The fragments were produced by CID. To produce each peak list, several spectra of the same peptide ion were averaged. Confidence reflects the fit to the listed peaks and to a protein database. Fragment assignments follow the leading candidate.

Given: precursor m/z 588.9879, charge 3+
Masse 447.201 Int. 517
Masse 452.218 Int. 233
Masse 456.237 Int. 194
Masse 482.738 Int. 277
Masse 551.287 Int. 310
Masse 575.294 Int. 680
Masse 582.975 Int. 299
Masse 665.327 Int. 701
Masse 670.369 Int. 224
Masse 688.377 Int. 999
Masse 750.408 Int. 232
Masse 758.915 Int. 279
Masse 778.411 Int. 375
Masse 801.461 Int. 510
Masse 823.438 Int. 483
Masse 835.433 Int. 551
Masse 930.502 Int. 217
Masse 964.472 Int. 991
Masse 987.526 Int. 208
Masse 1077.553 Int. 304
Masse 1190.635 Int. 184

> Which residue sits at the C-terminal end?
Threonine, written T.

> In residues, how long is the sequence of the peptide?
The peptide has 16 residues.

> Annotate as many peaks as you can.
- 447.201: y4
- 575.294: y5 +K
- 688.377: y6 +L
- 801.461: y7 +L
- 930.502: y8 +E
- 987.526: y9 +G
- 452.218: b4
- 551.287: b5 +V
- 665.327: b6 +N
- 778.411: b7 +L
- 835.433: b8 +G
- 964.472: b9 +E
- 482.738: b9^2+
- 1077.553: b10 +L
- 1190.635: b11 +L
- 758.915: b14^2+ +KPT
- 823.438: b15^2+ +E
- 670.369: y6-H2O
- 750.408: b14-NH3^2+
- 582.975: prec-H2O^3+
- 456.237: int. KPTE

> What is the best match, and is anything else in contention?
NSLHVNLGELLKPTET
Reliability: confident, 99%

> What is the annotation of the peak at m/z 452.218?
The signal at m/z 452.218 is annotated b4: the first 4 residues (NSLH), charge 1+.

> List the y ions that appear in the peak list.
y4, y5, y6, y7, y8 and y9.